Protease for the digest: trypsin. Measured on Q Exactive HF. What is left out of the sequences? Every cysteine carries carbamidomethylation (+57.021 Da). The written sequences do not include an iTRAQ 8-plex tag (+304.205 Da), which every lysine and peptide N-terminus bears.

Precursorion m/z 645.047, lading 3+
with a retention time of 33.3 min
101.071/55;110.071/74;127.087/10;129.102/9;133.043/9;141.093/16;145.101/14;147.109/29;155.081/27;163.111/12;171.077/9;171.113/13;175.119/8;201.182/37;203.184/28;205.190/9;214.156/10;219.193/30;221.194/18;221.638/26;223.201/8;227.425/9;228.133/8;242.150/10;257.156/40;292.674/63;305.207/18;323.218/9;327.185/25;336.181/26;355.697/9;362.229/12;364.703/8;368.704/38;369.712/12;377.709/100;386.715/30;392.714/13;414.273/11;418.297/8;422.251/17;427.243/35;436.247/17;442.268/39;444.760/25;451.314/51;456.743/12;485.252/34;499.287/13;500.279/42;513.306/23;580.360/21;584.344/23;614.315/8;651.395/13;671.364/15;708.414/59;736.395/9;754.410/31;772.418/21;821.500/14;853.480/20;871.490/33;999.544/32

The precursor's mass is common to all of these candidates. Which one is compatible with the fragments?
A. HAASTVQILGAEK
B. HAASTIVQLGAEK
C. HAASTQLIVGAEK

Answer: A, HAASTVQILGAEK.

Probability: 99%
Matched peaks: [(451.314, "y1"), (580.360, "y2"), (651.395, "y3"), (708.414, "y4"), (821.500, "y5"), (442.268, "b1"), (221.638, "b1^2+"), (513.306, "b2"), (257.156, "b2^2+"), (584.344, "b3"), (292.674, "b3^2+"), (772.418, "b5"), (386.715, "b5^2+"), (871.490, "b6"), (436.247, "b6^2+"), (999.544, "b7"), (500.279, "b7^2+"), (327.185, "b4-H2O^2+"), (754.410, "b5-H2O"), (377.709, "b5-H2O^2+"), (853.480, "b6-H2O"), (427.243, "b6-H2O^2+"), (414.273, "a1"), (171.113, "int. LG"), (228.133, "int. VQ"), (242.150, "int. QI"), (101.071, "immonium Q"), (110.071, "immonium H")]